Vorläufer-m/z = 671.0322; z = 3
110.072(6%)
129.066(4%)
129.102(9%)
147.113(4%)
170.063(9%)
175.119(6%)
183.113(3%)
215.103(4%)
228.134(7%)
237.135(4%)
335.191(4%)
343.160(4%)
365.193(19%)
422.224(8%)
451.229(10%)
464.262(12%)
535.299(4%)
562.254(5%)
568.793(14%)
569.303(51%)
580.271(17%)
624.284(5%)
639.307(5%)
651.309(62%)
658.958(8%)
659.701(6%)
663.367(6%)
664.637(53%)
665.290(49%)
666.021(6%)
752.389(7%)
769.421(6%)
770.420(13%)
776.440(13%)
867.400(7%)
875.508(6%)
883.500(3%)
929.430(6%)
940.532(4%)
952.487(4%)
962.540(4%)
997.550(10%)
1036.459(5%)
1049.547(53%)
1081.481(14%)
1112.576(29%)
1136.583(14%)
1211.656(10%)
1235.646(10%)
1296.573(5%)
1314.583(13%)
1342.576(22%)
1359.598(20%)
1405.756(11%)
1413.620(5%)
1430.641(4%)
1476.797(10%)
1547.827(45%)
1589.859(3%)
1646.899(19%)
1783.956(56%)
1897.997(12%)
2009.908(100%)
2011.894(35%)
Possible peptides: {"LNHVAAGLVSPSLKSDTSSK": "99%"}
PTMs: none | Monoisotopic mass: 2010.0746 Da | Precursor mass error: +0.1 ppm | Share of listed intensity explained: 36% | Bond coverage: 13 of 19 | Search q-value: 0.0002 | Protein match: Serine/arginine-rich splicing factor 11 (SRSF11, Q05519) | Protein's organism: Homo sapiens
Peak annotations:
y1 147.113
y4 422.224
y6 624.284
y9 952.487
y10 1049.547
y11 1136.583
y11²⁺ 568.793
y12 1235.646
y14 1405.756
y15 1476.797
y16 1547.827
y17 1646.899
y18 1783.956
y19 1897.997
b2 228.134
b3 365.193
b4 464.262
b5 535.299
b8 776.440
b9 875.508
b10 962.540
b16 1589.859
y1-H2O 129.102
Imm-H 110.072

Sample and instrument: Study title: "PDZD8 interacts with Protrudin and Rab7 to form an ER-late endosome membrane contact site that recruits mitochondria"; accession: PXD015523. Taxon: Homo sapiens. The study identifies interaction partners of the ER protein PDZD8 and of Protrudin (ZFYVE27) to characterise an ER–late endosome membrane contact site. Endogenous proteins were immunoprecipitated from crosslinked HCT116 cells with anti-PDZD8 or anti-Protrudin antibodies, or without antibody as control, in three biological replicates each, and analysed by label-free mass spectrometry. The sample: strain: HCT116; material: cells; treatment: DSP crosslinking; extract: immunoprecipitation, on-bead tryptic digest. Proteolysis: trypsin. The instrument was Q Exactive Plus. Processing: isotope clusters collapsed and converted to charge 1; other peaks left as measured.